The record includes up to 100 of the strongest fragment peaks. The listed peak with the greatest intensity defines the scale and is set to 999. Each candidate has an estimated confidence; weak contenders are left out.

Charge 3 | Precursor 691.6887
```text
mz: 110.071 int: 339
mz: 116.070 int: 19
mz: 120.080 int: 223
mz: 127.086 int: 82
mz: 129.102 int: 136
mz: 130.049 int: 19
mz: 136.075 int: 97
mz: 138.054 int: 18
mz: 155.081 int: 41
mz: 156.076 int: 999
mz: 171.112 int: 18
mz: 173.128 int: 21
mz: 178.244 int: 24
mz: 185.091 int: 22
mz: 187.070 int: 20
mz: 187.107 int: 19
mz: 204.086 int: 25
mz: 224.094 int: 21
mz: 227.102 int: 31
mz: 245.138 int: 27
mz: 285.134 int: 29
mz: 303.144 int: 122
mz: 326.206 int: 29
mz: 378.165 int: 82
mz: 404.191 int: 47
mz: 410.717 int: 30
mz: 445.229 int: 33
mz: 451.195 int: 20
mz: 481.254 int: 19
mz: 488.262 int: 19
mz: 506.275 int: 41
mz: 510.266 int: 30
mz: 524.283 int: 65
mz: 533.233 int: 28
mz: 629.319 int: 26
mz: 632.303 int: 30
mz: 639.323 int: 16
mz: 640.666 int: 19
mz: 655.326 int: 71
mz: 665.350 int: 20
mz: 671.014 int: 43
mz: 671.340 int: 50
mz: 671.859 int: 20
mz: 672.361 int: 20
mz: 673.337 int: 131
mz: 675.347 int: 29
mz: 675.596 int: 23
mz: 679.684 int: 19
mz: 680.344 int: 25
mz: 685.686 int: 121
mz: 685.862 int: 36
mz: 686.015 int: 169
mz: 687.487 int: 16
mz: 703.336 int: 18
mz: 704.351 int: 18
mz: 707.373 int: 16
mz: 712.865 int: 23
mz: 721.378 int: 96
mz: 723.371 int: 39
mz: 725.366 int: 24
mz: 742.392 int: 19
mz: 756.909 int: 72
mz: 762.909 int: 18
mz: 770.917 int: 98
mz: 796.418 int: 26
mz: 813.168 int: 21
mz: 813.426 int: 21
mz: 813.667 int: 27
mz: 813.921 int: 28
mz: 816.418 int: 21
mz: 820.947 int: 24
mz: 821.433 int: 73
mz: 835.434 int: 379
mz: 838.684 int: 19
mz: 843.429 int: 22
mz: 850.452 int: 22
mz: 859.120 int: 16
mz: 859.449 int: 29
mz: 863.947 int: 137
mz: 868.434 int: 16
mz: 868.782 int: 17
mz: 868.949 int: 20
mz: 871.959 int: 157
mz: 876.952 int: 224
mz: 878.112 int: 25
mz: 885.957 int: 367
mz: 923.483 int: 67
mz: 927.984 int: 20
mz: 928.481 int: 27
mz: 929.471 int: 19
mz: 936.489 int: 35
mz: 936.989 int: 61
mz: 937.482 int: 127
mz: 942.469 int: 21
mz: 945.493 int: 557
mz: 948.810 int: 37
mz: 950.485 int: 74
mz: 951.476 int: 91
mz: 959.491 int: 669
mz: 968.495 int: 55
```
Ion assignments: y1 +H (156.08), y2 +F (303.14), y3 +T (404.19), y4 +E (533.23), y5 +V (632.30), y6 +A (703.34), y7 +L (816.42), y13²⁺ (796.42), b2 +GP (155.08), b11²⁺ (629.32), b12²⁺ +L (685.86), b13²⁺ +A (721.38), b14²⁺ +V (770.92), b15²⁺ +E (835.43), b16²⁺ +T (885.96), b17²⁺ +F (959.49), y2-H2O (285.13), y16-NH3²⁺ (951.48), b13-NH3²⁺ (712.87), b16-H2O²⁺ (876.95), b17-H2O²⁺ (950.49), a2 (127.09), precursor-H2O³⁺ (685.69), precursor-NH3³⁺ (686.02), int(AV) (171.11), int(ETF) (378.17), imm. H (110.07), imm. F (120.08)
Assignment: GPPTERTRSFQLAVETFH
Certainty: secure
Modified residues: none
Molecular formula: C92H141N27O28
Calculated monoisotopic mass: 2072.0439 Da
Precursor mass error: +0.2 ppm
Taxon: Homo sapiens

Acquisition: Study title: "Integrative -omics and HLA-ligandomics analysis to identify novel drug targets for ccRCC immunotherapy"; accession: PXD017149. The sample comes from Homo sapiens. HLA ligandomics of clear cell renal cell carcinoma tumors, paired non-tumor kidney tissue and benign tissues was used to find tumor-exclusive HLA-presented peptides. These were intersected with ccRCC-enriched pathway genes from transcriptomics to propose immunotherapy targets. Experimental condition: material: tumor tissue; clinical group: clear cell renal cell carcinoma; extract: HLA class II peptides (Tü39 and L243 immunoprecipitation). No protease step here; the peptides were measured undigested. Mass spectrometer: LTQ Orbitrap. Fragmentation method: HCD.